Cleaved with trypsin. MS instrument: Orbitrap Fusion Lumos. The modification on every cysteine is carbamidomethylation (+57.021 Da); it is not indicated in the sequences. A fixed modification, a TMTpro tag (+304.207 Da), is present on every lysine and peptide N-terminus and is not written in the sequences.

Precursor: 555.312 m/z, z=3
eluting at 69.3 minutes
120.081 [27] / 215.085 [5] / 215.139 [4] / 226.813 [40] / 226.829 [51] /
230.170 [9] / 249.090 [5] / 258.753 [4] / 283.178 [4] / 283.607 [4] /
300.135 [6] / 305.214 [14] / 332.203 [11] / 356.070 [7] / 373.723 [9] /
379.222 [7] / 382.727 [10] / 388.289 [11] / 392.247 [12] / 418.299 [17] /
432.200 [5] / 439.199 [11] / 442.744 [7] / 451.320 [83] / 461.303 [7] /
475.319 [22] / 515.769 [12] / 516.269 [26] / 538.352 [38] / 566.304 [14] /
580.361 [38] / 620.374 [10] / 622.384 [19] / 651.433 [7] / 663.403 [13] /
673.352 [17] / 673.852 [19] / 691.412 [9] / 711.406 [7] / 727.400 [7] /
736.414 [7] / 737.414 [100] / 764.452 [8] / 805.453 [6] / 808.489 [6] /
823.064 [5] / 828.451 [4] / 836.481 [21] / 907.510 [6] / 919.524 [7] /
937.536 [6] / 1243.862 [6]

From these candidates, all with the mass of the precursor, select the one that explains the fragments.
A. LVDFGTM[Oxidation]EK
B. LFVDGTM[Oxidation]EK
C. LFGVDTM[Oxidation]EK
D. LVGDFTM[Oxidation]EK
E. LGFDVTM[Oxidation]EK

LGFDVTM[Oxidation]EK, candidate E. Matched b and y ions stand at 7 for A, 7 for B, 8 for C, 7 for D and 10 for E.

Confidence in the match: secure
Ion assignments: 120.081 -> immonium F, 249.090 -> int TM[Oxidation], 305.214 -> tag ion, 418.299 -> b1, 451.320 -> y1, 475.319 -> b2, 580.361 -> y2, 622.384 -> b3, 663.403 -> y3-64, 727.400 -> y3, 737.414 -> b4, 764.452 -> y4-64, 808.489 -> a5, 828.451 -> y4, 836.481 -> b5, 919.524 -> b6-18, 937.536 -> b6